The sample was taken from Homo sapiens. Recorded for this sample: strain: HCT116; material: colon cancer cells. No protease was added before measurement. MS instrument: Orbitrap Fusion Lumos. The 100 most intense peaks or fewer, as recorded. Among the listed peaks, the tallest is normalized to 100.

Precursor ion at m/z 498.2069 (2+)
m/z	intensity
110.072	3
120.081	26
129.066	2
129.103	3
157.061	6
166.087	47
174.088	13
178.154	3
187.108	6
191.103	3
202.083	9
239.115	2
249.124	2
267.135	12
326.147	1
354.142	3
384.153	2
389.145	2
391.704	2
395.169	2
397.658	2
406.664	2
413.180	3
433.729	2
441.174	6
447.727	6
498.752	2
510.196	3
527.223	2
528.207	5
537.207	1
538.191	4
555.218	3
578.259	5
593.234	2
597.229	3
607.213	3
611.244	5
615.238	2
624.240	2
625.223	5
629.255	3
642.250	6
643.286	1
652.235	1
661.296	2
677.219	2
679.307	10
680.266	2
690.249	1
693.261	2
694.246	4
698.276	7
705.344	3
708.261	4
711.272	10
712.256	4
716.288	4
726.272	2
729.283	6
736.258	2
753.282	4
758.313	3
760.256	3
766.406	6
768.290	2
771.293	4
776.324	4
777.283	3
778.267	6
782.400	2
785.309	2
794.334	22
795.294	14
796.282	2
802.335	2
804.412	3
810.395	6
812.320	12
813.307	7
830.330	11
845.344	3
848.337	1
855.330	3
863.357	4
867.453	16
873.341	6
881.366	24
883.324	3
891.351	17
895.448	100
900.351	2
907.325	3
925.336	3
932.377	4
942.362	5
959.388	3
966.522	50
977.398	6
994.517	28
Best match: NSDTHSSTF
Est. probability: 0.99
Chemical formula: C40H58N12O18
Theoretical neutral mass: 994.3992 Da
Precursor error: +0.0 ppm
Matched intensity: 39%
Bonds covered: 8 of 8
From protein: Glyceraldehyde-3-phosphate dehydrogenase (GAPDH, P04406)
Organism: Homo sapiens
Residues the ladder does not order: none
Annotated peaks:
y(1) 166.087
Imm-F 120.081
y(8) 881.366
y(7) 794.334
a(2) 174.088
b(8)-H2O 812.320
y(2) 267.135
b(8) 830.330
y(6) 679.307
b(7)-H2O 711.272
b(2) 202.083
b(8)-NH3 813.307
b(7) 729.283
internal SDTH 441.174
b(6) 642.250
y(5) 578.259
b(6)-NH3 625.223
y(8)-H2O 863.357
b(7)-NH3 712.256
y(7)-H2O 776.324
b(5)-NH3 538.191
b(5) 555.218
internal DTH 354.142
Imm-H 110.072
internal THSS 413.180
a(8) 802.335
y(2)-H2O 249.124
b(6)-H2O 624.240
b(8)-H2O++ 406.664
a(5) 527.223
y(6)-H2O 661.296
b(5)-H2O 537.207
internal THS 326.147